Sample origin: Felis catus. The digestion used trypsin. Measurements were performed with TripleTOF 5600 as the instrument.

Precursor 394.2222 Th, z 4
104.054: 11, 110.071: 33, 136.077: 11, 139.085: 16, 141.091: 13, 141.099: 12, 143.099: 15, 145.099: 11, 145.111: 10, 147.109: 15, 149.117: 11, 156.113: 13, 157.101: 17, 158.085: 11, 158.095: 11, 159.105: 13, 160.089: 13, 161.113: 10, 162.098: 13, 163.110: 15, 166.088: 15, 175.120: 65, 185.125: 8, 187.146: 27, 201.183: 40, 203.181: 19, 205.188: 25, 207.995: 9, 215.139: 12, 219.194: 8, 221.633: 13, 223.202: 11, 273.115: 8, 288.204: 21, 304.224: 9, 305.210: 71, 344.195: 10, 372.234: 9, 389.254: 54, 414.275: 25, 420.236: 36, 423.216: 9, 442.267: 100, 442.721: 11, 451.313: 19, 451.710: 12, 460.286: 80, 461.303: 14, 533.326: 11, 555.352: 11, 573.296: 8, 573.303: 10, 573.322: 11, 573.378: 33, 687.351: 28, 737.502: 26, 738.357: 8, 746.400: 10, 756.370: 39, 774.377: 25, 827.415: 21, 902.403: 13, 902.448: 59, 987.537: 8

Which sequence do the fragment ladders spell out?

The precursor at m/z 394.2222 with charge 4+ has a neutral mass of 1572.860 Da.

Beginning at water plus a proton (19.018), read the y ions from the C-terminus:
y1 175.120: +156.102 = R
y2 288.204: +113.084 = L/I
y3 389.254: +101.050 = T
y4 460.286: +71.032 = A
y5 573.378: +113.092 = L/I
Interval from the last y ion to the full peptide (MH+): 1000.49 = a gap of unknown composition

The b-ion series, read from the N-terminus, with a start of 1.007 (one proton):
b1 442.267: +441.260 = H with the terminal +304.21
b2 573.303: +131.036 = M
b3 687.351: +114.048 = N
b4 774.377: +87.026 = S
b? 902.448: +128.071 = possibly Q, or A + G (order not shown)

From b 902.448, y 573.378 and the neutral mass: 99.05 = V

The steps fix [+304.2054]-HMNS[gap 128.071]VLATLR, where a mass stands for residues that they leave open. Any L could be I.

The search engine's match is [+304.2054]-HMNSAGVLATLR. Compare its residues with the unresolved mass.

The gap of 128.071 is AG, calculated 128.059.
Total: 1572.871 Da calculated, 1572.860 Da from the precursor.

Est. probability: 99%
Assigned peaks: y(1) 175.120, y(2) 288.204, y(3) 389.254, y(4) 460.286, y(5) 573.378, b(1) 442.267, b(2) 573.303, b(3) 687.351, b(4) 774.377, b(5)^2 423.216, b(6) 902.448, y(1)-NH3 158.095, y(5)-H2O 555.352, b(4)-H2O 756.370, b(5)-H2O 827.415, b(6)-H2O^2 442.721, a(1) 414.275, int(TL-CO) 187.146, int(TL) 215.139, immonium M 104.054, immonium H 110.071, tag ion 305.210